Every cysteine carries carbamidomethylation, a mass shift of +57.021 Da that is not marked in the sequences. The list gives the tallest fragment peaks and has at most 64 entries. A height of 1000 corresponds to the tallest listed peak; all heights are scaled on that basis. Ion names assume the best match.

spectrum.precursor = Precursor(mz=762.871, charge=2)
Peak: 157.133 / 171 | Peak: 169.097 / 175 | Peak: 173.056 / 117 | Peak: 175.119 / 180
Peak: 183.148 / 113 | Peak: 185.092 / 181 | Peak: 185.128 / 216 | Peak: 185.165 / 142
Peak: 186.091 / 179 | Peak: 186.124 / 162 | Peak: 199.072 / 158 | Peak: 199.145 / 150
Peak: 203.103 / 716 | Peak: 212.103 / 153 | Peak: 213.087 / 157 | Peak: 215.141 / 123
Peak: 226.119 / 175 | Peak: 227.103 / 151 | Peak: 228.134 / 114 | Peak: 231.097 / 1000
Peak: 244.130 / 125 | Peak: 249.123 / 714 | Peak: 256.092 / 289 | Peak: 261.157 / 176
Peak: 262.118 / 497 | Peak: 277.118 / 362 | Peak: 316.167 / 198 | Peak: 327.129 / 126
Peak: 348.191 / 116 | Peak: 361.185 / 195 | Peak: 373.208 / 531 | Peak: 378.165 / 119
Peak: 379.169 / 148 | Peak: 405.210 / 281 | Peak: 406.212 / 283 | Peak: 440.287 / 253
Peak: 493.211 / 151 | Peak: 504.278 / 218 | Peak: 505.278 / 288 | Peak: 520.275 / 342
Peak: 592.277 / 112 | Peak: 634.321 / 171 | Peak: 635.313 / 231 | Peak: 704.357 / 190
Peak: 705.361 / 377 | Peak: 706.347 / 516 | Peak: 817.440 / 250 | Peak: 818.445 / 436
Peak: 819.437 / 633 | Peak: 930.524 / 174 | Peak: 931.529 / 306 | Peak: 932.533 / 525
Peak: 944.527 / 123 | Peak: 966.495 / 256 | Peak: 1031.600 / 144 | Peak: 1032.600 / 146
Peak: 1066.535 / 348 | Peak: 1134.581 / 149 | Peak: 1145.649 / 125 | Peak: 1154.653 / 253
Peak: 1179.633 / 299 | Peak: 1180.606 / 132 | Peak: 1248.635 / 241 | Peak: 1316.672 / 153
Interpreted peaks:
* 373.208 = y3 +PEK
* 520.275 = y4 +F
* 635.313 = y5 +D
* 706.347 = y6 +A
* 819.437 = y7 +I
* 966.495 = y8 +F
* 1134.581 = y10 +PA
* 1248.635 = y12 +GG
* 277.118 = b2 +FE
* 249.123 = a2
* 212.103 = internal-GGP
* 226.119 = internal-GPA
* 316.167 = internal-PAF
Call: FEGGPAFIADFPEK, probability 0.99
Chemical formula: C73H101N15O21 | Intensity explained: 28% | Protein: Flagellar brake protein YcgR (ycgR, Q1LAQ0) | Location: 124-137 | Observed mass: 1523.727 Da | Order not fixed by the main ion series: F1-E2, P5-A6, P12-K14

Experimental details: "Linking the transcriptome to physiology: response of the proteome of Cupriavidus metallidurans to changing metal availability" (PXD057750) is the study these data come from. Sample source (organism): Cupriavidus metallidurans CH34. Conditions of this sample: medium: Tris-buffered mineral salt medium with sodium gluconate. Proteins were cut into peptides with trypsin. Acquired on Orbitrap Exploris 480 with HCD.